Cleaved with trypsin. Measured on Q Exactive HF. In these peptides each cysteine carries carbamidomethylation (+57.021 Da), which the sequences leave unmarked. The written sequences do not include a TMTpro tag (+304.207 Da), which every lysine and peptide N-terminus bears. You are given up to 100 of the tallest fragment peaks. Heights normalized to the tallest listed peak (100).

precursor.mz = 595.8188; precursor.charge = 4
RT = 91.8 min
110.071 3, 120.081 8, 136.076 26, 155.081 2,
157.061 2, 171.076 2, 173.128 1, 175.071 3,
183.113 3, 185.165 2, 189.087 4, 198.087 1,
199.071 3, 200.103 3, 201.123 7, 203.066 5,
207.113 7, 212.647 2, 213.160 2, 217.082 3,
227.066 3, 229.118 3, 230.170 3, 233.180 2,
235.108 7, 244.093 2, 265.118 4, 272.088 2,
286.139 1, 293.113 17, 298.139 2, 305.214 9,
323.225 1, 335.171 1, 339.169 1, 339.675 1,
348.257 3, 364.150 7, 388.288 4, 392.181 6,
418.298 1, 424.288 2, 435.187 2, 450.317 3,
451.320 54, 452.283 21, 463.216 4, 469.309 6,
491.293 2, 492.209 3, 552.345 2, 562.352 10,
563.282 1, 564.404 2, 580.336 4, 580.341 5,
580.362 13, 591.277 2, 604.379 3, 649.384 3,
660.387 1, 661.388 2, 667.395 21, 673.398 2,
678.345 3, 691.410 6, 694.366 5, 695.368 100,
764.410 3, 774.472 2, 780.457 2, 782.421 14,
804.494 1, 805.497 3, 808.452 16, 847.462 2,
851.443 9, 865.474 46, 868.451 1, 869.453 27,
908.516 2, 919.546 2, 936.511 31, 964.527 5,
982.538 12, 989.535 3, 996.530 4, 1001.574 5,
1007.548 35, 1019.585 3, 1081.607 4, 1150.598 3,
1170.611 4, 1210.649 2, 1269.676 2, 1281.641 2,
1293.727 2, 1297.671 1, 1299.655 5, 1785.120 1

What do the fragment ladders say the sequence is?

Neutral precursor mass: 2379.246 Da, from m/z 595.8188 at charge 4+.

y ladder, starting at 19.018 for water plus a proton, read from the C-terminus:
y1 451.320: +432.302 = K(+304.21)
y2 580.362: +129.042 = E
y3 667.395: +87.033 = S
y4 782.421: +115.026 = D
y5 869.453: +87.032 = S
y6 982.538: +113.085 = L/I
y7 1081.607: +99.069 = V
y8 1210.649: +129.042 = E
From the last y ion up to MH+: 1169.60 = a gap, left open

b series (read from the N-terminus; start 1.007, a proton):
b1 452.283: +451.276 = F with the terminal +304.21
b2 580.341: +128.058 = Q
b3 695.368: +115.027 = D
b4 808.452: +113.084 = L/I
b5 865.474: +57.022 = G
b6 936.511: +71.037 = A
b7 1007.548: +71.037 = A
b8 1170.611: +163.063 = Y
b9 1299.655: +129.044 = E

FQDLGAAYEVLSDSEK, calculated mass 2379.246 Da, is the peptide that was matched. These steps cannot tell L from I.

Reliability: very strong
Ion assignments:
695.37  b3
451.32  y1
865.47  b5
1007.55  b7
936.51  b6
869.45  y5
136.08  immonium Y
452.28  b1
667.40  y3
293.11  int YE
808.45  b4
782.42  y4
580.36  y2
982.54  y6
562.35  y2-H2O
851.44  y5-H2O
305.21  intact tag
120.08  immonium F
364.15  int AYE
201.12  int LS
235.11  int AY
207.11  int AY-CO
392.18  int YEV
580.34  b2
1299.66  b9
964.53  y6-H2O
203.07  int SD
265.12  int YE-CO
189.09  int SE-CO
463.22  int AYEV
1081.61  y7
1170.61  b8
229.12  int DL
199.07  int SE-H2O
175.07  int SD-CO
217.08  int SE
183.11  int LS-H2O
649.38  y3-H2O
764.41  y4-H2O
200.10  int GAA
989.54  b7-H2O
678.35  b3-NH3
424.29  a1
185.17  int VL-CO
244.09  int QD
780.46  a4
552.35  a2
1281.64  b9-H2O
908.52  a6
435.19  int AAYE
213.16  int VL
847.46  b5-H2O
1210.65  y8
286.14  int DLG
173.13  int LS-CO